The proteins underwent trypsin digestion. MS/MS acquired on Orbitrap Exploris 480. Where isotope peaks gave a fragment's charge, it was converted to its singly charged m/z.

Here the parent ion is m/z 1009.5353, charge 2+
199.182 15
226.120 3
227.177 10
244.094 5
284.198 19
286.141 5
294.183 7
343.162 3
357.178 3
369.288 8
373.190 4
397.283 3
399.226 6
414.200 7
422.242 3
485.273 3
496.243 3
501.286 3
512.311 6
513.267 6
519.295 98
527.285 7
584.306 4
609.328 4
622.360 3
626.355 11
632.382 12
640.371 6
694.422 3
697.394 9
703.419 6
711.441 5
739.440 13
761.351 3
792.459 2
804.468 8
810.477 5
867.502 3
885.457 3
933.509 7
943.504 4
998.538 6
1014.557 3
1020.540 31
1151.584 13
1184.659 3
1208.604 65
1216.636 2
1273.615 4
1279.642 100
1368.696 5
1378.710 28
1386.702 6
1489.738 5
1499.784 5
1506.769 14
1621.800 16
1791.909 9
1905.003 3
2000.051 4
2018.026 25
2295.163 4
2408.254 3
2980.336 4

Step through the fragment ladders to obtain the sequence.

The precursor sits at m/z 1009.5353 with charge 2+, so the neutral mass is 2017.056 Da.

y series, reading in from the C-terminus, initial value water plus a proton (19.018):
y2 294.183: +275.165 = tentatively F + K, order unknown
y(n) 422.242: +128.059 = tentatively Q, or A + G, order unknown
y(n) 519.295: +97.053 = P
y(n) 632.382: +113.087 = L/I
y(n) 703.419: +71.037 = A
y(n) 804.468: +101.049 = T
y(n) 933.509: +129.041 = E
y(n) 1020.540: +87.031 = S
y(n) 1151.584: +131.044 = M
y(n) 1208.604: +57.020 = G
y(n) 1279.642: +71.038 = A
y(n) 1378.710: +99.068 = V
y(n) 1506.769: +128.059 = Q
y(n) 1621.800: +115.031 = D
y(n) 1791.909: +170.109 = tentatively A + V, or G + L/I, order unknown
y(n) 1905.003: +113.094 = L/I
Final y -> MH+: 113.06 = L/I

b ions: N-terminus first, starting mass one proton (1.007):
b2 227.177: +226.170 = perhaps L/I + L/I
b3 284.198: +57.021 = G
b4 397.283: +113.085 = L/I
b5 512.311: +115.028 = D
b6 640.371: +128.060 = Q
b7 739.440: +99.069 = V
b8 810.477: +71.037 = A
b9 867.502: +57.025 = G
b10 998.538: +131.036 = M
b(n) 1386.702: +388.164 = a stretch that the mass alone does not identify
b(n) 1499.784: +113.082 = L/I

Together the steps give LLGLDQVAGMSETALP<gap 128.059><gap 275.165>, with each open stretch written as its mass. Leu and Ile weigh the same, so both are written L.

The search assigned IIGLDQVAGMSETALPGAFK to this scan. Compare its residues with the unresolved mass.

The gap of 128.059 is GA, calculated 128.059.
The gap of 275.165 is FK, calculated 275.163.
Total: 2017.055 Da calculated, 2017.056 Da from the precursor.

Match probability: 99%
Interpreted peaks:
y13	1279.642
y5	519.295
y12	1208.604
y10	1020.540
y14	1378.710
b3	284.198
y16	1621.800
a2	199.182
y15	1506.769
b7	739.440
y11	1151.584
y6	632.382
b2	227.177
y18	1791.909
y8	804.468
a4	369.288
y9	933.509
int(GLDQ)	414.200
y2	294.183
b6	640.371
y7	703.419
b5	512.311
int(IGLD)	399.226
b10	998.538
b14	1386.702
a7	711.441
y15-NH3	1489.738
b15	1499.784
b8	810.477
int(DQ)	244.094
int(GLD)	286.141
b14-H2O	1368.696
int(PGAF)	373.190
y4	422.242
int(LDQ)	357.178
int(DQV)	343.162
b4	397.283
y19	1905.003
int(PGA)	226.120
b9	867.502
b6-H2O	622.360
b8-H2O	792.459